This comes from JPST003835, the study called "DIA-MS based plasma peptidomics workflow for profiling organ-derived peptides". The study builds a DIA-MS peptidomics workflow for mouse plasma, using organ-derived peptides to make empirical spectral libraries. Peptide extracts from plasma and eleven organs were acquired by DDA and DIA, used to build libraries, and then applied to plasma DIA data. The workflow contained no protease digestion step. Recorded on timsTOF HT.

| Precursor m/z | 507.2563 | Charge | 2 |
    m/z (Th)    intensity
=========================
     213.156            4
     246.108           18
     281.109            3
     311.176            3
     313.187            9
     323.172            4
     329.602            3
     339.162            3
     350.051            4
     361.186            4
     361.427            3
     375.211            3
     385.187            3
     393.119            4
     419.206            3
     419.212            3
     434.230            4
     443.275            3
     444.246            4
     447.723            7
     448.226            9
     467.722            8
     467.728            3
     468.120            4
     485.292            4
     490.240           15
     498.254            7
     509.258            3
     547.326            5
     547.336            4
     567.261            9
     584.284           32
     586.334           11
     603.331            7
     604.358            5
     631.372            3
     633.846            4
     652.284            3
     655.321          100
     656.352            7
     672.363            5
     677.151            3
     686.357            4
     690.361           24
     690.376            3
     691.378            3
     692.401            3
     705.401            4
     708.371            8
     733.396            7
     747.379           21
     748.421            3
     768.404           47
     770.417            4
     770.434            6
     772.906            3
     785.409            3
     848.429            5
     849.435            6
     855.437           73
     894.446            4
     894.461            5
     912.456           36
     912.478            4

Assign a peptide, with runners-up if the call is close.
TGSLARFDF
Estimated probability: 99%

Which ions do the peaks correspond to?
246.108 b3; 281.109 y2; 375.211 internal-ARF; 419.206 internal-RFD; 419.212 y7-H2O²⁺; 447.723 y8-H2O²⁺; 448.226 y8-NH3²⁺; 490.240 internal-ARFD; 498.254 precursor-H2O²⁺; 567.261 y4-NH3; 584.284 y4; 586.334 b6; 655.321 y5; 705.401 a7; 733.396 b7; 768.404 y6; 848.429 b8; 855.437 y7; 894.446 y8-H2O; 912.456 y8

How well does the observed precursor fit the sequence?
Expected m/z 507.2562; deviation +0.2 ppm.

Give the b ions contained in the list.
b3, b6, b7 and b8.

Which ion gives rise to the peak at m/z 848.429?
You are looking at b8 at m/z 848.429, which corresponds to the first 8 residues (TGSLARFD), charge 1+.

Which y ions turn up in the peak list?
y2, y4, y5, y6, y7 and y8.